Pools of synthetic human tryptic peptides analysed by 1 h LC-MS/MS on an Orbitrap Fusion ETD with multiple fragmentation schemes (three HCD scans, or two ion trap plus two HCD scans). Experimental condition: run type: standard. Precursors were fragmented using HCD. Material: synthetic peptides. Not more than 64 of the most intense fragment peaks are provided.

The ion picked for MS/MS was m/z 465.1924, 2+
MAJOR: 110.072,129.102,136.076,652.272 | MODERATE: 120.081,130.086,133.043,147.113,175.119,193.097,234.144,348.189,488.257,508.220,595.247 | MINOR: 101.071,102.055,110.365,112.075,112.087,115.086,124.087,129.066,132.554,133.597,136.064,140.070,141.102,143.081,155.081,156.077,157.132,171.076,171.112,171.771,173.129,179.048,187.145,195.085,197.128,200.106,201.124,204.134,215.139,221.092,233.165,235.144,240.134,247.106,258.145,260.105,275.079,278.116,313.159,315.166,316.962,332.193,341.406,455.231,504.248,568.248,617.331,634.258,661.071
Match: GGYGSC[Carbamidomethyl]GGSK
Confidence in the match: high, 99%
Elemental formula: C36H56N12O15S
Calculated mass: 928.3709 Da
Precursor error: -0.7 ppm
Bond coverage: 6 of 9
Measured neutral mass: 928.370 Da
Stretches of unproven order: G1-Y3
Fragment assignments:
- y1-H2O, 129.102
- y1-NH3, 130.086
- imm(C(cam)), 133.043
- imm(Y), 136.076
- y1, 147.113
- int GY-CO, 193.097
- int GY, 221.092
- y2, 234.144
- b3-H2O, 260.105
- int C[Carbamidomethyl]GG, 275.079
- b3, 278.116
- y4, 348.189
- y5, 508.220
- y6, 595.247
- y7-H2O, 634.258
- y7, 652.272